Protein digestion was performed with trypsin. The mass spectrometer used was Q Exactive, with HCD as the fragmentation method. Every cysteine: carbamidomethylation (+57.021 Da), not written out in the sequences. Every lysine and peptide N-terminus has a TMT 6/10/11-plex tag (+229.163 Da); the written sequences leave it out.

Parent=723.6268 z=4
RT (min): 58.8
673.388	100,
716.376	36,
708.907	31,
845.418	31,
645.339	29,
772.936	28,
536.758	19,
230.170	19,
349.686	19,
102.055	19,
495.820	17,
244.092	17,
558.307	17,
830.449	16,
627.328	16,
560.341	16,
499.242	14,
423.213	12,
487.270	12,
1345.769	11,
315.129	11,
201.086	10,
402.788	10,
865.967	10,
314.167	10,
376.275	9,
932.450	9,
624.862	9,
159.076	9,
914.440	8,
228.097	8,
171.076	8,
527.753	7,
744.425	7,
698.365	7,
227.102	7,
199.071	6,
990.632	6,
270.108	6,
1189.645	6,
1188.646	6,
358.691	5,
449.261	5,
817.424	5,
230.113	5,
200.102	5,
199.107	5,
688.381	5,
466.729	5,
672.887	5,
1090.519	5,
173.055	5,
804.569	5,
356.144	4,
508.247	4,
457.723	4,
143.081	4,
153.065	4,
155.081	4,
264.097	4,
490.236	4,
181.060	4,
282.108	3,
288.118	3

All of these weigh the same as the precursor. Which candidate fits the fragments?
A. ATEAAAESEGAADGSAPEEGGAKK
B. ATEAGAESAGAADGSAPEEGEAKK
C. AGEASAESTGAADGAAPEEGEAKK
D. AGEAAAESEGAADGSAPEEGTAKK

The answer is C. b and y ions matched: 4 for A, 11 for B, 22 for C and 6 for D.

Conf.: 0.99
Ions assigned: 376.275 is y1+ +K; 804.569 is y3+ +AK; 402.788 is y3++; 990.632 is y5+ +GE; 495.820 is y5++; 560.341 is y6++ +E; 624.862 is y7++ +E; 1345.769 is y8+ +P; 673.388 is y8++; 449.261 is y8+++; 708.907 is y9++ +A; 744.425 is y10++ +A; 772.936 is y11++ +G; 830.449 is y12++ +D; 865.967 is y13++ +A; 487.270 is b3+ +AGE; 558.307 is b4+ +A; 645.339 is b5+ +S; 716.376 is b6+ +A; 845.418 is b7+ +E; 932.450 is b8+ +S; 1090.519 is b10+ +TG; 627.328 is b5-H2O+; 698.365 is b6-H2O+; 914.440 is b8-H2O+; 688.381 is a6+; 817.424 is a7+; 143.081 is internal AA; 159.076 is internal AS; 173.055 is internal DG; 199.107 is internal PE-CO; 200.102 is internal GAA; 201.086 is internal EA; 227.102 is internal PE; 230.113 is internal ASA; 244.092 is internal ADG; 270.108 is internal EAS-H2O; 288.118 is internal EAS; 315.129 is internal GAAD; 356.144 is internal PEE; 102.055 is imm(E); 230.170 is cleaved tag